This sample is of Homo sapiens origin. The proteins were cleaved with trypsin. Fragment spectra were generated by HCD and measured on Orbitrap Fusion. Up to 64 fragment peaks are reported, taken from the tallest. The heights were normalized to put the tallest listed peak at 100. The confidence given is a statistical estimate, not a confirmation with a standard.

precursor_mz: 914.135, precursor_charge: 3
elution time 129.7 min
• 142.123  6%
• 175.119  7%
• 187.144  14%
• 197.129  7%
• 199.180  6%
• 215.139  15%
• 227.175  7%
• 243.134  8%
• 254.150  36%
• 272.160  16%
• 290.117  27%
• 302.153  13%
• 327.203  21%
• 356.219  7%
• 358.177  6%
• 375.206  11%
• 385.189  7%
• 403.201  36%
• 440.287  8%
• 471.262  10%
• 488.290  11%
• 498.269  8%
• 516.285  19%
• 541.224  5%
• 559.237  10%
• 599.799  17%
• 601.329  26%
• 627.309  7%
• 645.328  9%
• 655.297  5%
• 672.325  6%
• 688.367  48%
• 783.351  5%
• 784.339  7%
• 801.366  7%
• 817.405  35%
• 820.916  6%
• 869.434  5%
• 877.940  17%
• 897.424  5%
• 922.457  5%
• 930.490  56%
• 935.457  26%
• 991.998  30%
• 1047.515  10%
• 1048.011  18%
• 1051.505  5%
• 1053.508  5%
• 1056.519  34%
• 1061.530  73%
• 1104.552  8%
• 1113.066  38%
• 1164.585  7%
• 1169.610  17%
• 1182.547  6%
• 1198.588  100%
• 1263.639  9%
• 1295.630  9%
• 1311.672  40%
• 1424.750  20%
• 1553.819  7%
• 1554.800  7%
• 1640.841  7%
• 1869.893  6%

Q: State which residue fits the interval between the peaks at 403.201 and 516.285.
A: The step is 113.084; leucine or isoleucine (L/I) has residue mass 113.084 and matches it.

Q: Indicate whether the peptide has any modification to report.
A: No modifications to list.

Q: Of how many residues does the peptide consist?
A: It contains 24 residues.

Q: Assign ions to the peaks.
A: 175.119 [y1 +R], 601.329 [y5], 688.367 [y6 +S], 817.405 [y7 +E], 930.490 [y8 +L], 1061.530 [y9 +M], 1198.588 [y10 +H], 599.799 [y10 2+], 1311.672 [y11 +L], 1424.750 [y12 +L], 1640.841 [y14 +SE], 820.916 [y14 2+], 877.940 [y15 2+ +N], 1869.893 [y16 +D], 935.457 [y16 2+], 991.998 [y17 2+ +I], 1056.519 [y18 2+ +E], 1113.066 [y19 2+ +L], 1169.610 [y20 2+ +L], 1263.639 [y22 2+ +GM], 215.139 [b2 +IT], 272.160 [b3 +G], 403.201 [b4 +M], 516.285 [b5 +L], 869.434 [y15-NH3 2+], 1047.515 [y18-H2O 2+], 1048.011 [y18-NH3 2+], 1104.552 [y19-NH3 2+], 197.129 [b2-H2O], 254.150 [b3-H2O], 385.189 [b4-H2O], 498.269 [b5-H2O], 187.144 [a2], 375.206 [a4], 488.290 [a5], 199.180 [LL-CO internal], 227.175 [LL internal], 243.134 [LE internal], 290.117 [TGM internal], 302.153 [GML internal], 356.219 [LLE internal]

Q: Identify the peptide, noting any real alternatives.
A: ITGMLLEIDNSELLHMLESPESLR
How sure: very high, 99%

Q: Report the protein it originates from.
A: Polyadenylate-binding protein 1 (PABPC1, P11940), residues 581 to 604; number of other genes with the same peptide: 1.

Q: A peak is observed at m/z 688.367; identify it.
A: The ion at m/z 688.367 is y6, corresponding to the last 6 residues (SPESLR), charge 1+.

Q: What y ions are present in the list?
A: y1, y5, y6, y7, y8, y9, y10, y11, y12, y14, y15, y16, y17, y18, y19, y20 and y22.

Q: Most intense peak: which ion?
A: That peak, m/z 1198.588, is y10: the last 10 residues (HMLESPESLR), charge 1+.